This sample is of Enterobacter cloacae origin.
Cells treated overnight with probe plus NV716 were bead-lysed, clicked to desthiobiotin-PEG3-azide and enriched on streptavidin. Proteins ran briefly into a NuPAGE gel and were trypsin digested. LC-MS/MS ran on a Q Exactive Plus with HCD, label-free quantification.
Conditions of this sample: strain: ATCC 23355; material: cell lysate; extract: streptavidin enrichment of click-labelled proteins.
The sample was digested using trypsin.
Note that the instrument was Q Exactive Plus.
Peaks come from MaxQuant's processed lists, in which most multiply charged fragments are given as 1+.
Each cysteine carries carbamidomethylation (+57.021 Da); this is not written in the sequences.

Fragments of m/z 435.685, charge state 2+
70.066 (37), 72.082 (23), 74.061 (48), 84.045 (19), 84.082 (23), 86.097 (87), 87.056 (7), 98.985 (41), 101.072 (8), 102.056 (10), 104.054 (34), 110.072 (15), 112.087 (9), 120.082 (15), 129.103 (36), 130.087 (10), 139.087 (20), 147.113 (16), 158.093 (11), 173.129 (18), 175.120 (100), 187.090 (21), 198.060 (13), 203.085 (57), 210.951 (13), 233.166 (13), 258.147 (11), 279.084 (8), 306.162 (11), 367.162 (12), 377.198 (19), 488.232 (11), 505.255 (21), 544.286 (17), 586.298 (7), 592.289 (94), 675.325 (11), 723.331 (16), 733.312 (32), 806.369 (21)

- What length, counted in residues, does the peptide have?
  It has 7 residues.

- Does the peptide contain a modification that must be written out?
  Yes; oxidation on M1.

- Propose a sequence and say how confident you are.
  M(ox)MSQAMR [98%]

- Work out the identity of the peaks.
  {"175.12": "y(1)+", "592.29": "y(5)+", "104.05": "imm(M)", "505.26": "y(4)+", "84.05": "imm(Q-NH3)", "377.20": "y(3)+", "723.33": "y(6)+", "158.09": "y(1)-NH3+", "488.23": "y(4)-NH3+", "306.16": "y(2)+", "112.09": "imm(R-NH3)", "101.07": "imm(Q)", "279.08": "b(2)+"}

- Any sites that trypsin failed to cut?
  Missed cleavages: none.

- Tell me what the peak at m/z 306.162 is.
  Ion: y(2)+. m/z: 306.162. Corresponds to the last 2 residues (MR), charge 1+.

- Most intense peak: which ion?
  m/z 175.120 is assigned as y(1)+, that is, the last residue (R), charge 1+.

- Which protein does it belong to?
  Protein RecA (recA, A0AB37VF55), residues 171 to 177.